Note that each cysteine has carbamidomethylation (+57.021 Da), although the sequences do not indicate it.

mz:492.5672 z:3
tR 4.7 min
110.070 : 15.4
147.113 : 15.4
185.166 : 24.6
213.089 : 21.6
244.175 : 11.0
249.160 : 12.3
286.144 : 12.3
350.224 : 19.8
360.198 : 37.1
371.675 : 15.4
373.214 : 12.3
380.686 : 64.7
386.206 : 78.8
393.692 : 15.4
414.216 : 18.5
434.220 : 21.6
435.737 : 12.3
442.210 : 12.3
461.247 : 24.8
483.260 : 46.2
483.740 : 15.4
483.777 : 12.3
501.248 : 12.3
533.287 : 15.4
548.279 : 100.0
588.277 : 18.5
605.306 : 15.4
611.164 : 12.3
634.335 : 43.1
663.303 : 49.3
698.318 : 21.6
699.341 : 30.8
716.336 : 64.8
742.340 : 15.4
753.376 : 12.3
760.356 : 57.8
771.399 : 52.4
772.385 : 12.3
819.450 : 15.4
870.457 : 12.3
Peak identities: 360.198 is y3 +ANR | 461.247 is y4 +T | 548.279 is y5 +S | 663.303 is y6 +D | 760.356 is y7 +P | 380.686 is y7²⁺ | 414.216 is b3 +YIH | 501.248 is b4 +S | 588.277 is b5 +S | 716.336 is b6 +Q | 742.340 is y7-H2O | 371.675 is y7-H2O²⁺ | 698.318 is b6-H2O | 249.160 is a2 | 213.089 is internal PD | 110.070 is Imm-H
Peptide call: YIHSSQPDSTANR
Confidence: very strong
Molecular formula: C61H94N20O23; Theoretical neutral mass: 1474.6801 Da; Precursor error: -0.2 ppm; Share of listed intensity explained: 51%; Cleavages seen: 8 of 12; Order not shown by the fragments: Y1-H3, A11-R13

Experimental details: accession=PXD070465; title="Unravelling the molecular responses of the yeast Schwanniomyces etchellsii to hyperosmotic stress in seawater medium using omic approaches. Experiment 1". Sample conditions: organism: Schwanniomyces etchellsii; strain: CECT 11406; material: yeast cells. Enzyme: trypsin. MS instrument: TripleTOF 6600+.